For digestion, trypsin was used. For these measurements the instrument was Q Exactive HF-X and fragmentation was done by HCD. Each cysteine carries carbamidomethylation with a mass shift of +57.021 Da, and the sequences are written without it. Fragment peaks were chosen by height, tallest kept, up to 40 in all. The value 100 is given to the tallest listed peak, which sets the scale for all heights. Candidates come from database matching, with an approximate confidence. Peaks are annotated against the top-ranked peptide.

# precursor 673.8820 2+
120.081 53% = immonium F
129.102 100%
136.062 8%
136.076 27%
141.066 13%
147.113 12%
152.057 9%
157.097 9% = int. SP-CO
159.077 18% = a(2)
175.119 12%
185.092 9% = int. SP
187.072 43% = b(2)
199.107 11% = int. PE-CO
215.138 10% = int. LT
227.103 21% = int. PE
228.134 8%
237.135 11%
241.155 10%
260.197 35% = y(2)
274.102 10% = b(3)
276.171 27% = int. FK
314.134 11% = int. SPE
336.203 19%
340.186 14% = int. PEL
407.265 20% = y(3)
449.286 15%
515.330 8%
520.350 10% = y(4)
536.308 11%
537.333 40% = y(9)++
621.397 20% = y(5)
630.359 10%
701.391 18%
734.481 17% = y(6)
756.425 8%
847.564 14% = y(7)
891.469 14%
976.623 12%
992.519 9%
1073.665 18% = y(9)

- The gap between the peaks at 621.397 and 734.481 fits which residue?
  Gap of 113.084 observed, consistent with residue mass 113.084 for leucine or isoleucine (L/I).

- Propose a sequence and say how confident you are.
  ADSPELLTIFKL
Est. probability: 99%

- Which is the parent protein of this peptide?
  Methylase-related (Esi_0000_0045, D8LAV3), residues 440 to 451.